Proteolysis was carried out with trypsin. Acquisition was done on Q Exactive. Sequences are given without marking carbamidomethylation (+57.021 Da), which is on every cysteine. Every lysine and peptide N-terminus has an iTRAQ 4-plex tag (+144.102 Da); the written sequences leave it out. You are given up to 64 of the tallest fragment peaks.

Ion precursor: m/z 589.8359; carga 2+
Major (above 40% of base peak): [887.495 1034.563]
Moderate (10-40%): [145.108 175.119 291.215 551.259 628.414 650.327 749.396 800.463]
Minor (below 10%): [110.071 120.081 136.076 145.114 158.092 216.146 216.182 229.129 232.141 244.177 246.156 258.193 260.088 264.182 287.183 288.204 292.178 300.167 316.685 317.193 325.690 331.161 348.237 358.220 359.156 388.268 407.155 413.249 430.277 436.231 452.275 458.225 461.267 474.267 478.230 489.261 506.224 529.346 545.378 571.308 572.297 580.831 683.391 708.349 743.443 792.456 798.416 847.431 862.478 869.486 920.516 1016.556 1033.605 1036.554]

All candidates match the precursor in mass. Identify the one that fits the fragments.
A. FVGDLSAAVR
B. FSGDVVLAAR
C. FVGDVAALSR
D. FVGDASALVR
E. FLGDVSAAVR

B, namely FSGDVVLAAR.

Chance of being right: 0.99
Ions assigned:
- y_1, 175.119
- y_2, 246.156
- y_3, 317.193
- y_4, 430.277
- y_5, 529.346
- y_6, 628.414
- y_7, 743.443
- y_8, 800.463
- y_9, 887.495
- b_1, 292.178
- b_3, 436.231
- b_4, 551.259
- b_5, 650.327
- b_6, 749.396
- b_7, 862.478
- y_1-NH3, 158.092
- y_2-NH3, 229.129
- y_3-NH3, 300.167
- y_4-NH3, 413.249
- y_9-H2O, 869.486
- a_1, 264.182
- precursor-H2O++, 580.831
- int. SGD, 260.088
- int. SGDV, 359.156
- F immonium, 120.081
- tag ion, 145.108